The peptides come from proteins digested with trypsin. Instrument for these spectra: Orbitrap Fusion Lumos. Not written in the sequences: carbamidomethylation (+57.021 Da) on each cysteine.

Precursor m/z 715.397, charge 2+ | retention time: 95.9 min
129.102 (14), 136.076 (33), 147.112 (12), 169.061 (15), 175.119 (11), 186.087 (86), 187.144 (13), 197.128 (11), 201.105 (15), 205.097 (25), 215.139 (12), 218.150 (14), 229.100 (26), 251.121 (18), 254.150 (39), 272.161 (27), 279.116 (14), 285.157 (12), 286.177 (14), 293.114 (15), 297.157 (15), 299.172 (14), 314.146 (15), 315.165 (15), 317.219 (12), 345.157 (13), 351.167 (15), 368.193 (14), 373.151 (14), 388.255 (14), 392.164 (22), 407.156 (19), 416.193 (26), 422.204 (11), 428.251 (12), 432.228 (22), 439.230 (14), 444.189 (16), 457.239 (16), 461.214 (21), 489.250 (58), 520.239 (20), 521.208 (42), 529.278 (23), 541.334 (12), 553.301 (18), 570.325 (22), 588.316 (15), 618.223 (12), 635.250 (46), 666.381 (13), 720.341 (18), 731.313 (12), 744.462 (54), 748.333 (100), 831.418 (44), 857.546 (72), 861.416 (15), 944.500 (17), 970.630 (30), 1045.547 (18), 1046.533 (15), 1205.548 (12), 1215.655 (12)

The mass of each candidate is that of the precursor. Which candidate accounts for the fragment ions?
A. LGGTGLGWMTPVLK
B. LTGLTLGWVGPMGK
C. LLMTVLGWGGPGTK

Result: B, LTGLTLGWVGPMGK.

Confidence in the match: 99%
Explained peaks: y1-18 129.10, y1 147.11, a2 187.14, b2-18 197.13, b2 215.14, b3-18 254.15, b3 272.16, y4 432.23, y5 489.25, y6 588.32, y8 831.42, y9 944.50, y10 1045.55, y12 1215.66
Probable second peptide in the scan: FGANAILGVSLAVAK (2+), giving b2 205.10, y2 218.15, y3 317.22, y4 388.26, b5 461.21, y8 744.46, y9 857.55, y10 970.63